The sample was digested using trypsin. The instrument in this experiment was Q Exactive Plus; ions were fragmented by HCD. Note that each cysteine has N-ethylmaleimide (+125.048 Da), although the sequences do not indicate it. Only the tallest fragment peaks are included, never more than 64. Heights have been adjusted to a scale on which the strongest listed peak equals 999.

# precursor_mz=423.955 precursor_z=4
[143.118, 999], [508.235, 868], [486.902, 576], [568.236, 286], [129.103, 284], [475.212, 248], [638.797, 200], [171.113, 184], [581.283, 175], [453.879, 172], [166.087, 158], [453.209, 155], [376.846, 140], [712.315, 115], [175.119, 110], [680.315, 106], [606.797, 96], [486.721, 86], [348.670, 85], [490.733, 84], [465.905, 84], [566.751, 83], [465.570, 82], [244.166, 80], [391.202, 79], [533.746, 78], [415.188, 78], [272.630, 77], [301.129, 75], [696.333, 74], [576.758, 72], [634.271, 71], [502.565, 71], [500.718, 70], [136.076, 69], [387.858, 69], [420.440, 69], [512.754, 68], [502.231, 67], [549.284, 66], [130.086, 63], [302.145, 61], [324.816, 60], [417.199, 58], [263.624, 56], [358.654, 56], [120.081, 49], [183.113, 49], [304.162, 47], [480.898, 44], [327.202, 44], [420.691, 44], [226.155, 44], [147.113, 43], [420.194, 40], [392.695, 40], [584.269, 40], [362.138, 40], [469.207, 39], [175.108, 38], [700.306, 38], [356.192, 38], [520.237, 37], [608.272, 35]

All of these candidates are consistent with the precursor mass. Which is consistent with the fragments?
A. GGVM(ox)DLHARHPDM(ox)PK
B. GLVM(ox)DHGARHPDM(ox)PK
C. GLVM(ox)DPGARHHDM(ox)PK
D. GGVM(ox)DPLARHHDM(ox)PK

Option B.

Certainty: 0.99
Peak identities: 129.103 y1-H2O+, 130.086 y1-NH3+, 143.118 a2+, 147.113 y1+, 171.113 b2+, 226.155 y2-H2O+, 244.166 y2+, 302.145 y5++, 327.202 y3-CH4SO+, 362.138 internal-VM(ox)D, 387.858 y10+++, 391.202 y3+, 475.212 y12+++, 508.235 y13+++, 512.754 y9++, 549.284 y10-CH4SO++, 581.283 y10++, 606.797 y11-CH4SO++, 638.797 y11++, 680.315 y12-CH4SO++, 712.315 y12++